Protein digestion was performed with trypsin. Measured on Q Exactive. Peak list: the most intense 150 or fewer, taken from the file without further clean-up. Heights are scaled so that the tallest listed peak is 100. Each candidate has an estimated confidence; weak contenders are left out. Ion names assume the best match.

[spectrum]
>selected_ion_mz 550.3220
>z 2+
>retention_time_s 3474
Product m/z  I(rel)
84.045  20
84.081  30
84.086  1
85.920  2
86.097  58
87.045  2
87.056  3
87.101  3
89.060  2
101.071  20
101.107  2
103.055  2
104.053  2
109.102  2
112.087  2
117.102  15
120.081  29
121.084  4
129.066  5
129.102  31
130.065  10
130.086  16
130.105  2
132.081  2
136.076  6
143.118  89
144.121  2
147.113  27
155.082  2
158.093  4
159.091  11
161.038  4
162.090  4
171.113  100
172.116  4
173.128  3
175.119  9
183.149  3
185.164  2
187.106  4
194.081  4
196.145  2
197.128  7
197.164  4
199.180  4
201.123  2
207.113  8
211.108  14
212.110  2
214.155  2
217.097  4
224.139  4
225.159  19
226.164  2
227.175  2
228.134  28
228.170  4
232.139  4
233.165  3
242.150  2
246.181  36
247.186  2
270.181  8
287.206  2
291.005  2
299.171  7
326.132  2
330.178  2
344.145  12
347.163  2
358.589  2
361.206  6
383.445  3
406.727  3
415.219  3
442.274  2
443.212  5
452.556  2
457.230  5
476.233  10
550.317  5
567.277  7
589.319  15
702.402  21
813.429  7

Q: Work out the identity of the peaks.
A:
y1 +K	147.11
y2 +V	246.18
y3 +D	361.21
y4 +D	476.23
y5 +L	589.32
y6 +I	702.40
b2 +VA	171.11
b3 +V	270.18
y1-H2O	129.10
y1-NH3	130.09
y2-H2O	228.17
y7-NH3	813.43
y7-H2O 2+	406.73
a2	143.12
parent 2+	550.32
int. IL-CO	199.18
int. QI-CO	214.16
int. IL	227.18
int. VQ	228.13
int. QI	242.15
int. AVQ	299.17
int. LDD	344.15
int. LDDV	443.21
int. ILDD	457.23
imm Q-NH3	84.05
imm K-NH3	84.08
imm L/I	86.10
imm Q	101.07
imm K	101.11
imm L/I 13C	87.10
y1-H2O 13C	130.11
a2 13C	144.12
b2 13C	172.12
y2 13C	247.19

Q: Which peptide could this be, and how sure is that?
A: VAVQILDDVK, confident